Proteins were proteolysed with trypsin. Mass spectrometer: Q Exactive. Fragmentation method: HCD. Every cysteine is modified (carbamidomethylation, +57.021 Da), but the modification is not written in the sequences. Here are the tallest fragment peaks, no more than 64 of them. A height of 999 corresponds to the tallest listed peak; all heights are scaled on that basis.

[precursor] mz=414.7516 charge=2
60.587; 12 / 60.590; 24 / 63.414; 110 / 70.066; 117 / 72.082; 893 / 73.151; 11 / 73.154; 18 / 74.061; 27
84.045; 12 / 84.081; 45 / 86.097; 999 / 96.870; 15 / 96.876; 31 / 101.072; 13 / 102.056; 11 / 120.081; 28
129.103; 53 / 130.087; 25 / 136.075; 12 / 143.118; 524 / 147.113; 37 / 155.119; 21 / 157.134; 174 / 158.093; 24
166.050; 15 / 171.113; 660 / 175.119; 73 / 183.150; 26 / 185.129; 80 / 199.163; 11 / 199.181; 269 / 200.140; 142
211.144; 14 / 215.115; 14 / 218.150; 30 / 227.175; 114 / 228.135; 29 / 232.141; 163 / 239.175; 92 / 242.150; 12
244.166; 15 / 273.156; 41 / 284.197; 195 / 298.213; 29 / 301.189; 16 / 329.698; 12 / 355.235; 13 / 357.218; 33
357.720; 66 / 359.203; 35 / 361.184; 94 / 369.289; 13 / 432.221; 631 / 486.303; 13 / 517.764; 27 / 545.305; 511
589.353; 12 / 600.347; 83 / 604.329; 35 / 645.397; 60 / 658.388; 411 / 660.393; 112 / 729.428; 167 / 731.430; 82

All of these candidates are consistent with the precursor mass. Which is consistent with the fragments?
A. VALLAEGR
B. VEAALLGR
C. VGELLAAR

A
How many b and y ions does each candidate match? 11 for A, 3 for B and 2 for C.

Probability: 0.99
Peak identities: 175.119 -> y1, 232.141 -> y2, 361.184 -> y3, 432.221 -> y4, 545.305 -> y5, 273.156 -> y5²⁺, 658.388 -> y6, 329.698 -> y6²⁺, 729.428 -> y7, 171.113 -> b2, 284.197 -> b3, 158.093 -> y1-NH3, 215.115 -> y2-NH3, 143.118 -> a2, 157.134 -> int(AL-CO), 185.129 -> int(AL), 199.181 -> int(LL-CO), 227.175 -> int(LL), 298.213 -> int(ALL), 72.082 -> imm. V, 84.045 -> imm. E-H2O, 86.097 -> imm. L/I, 102.056 -> imm. E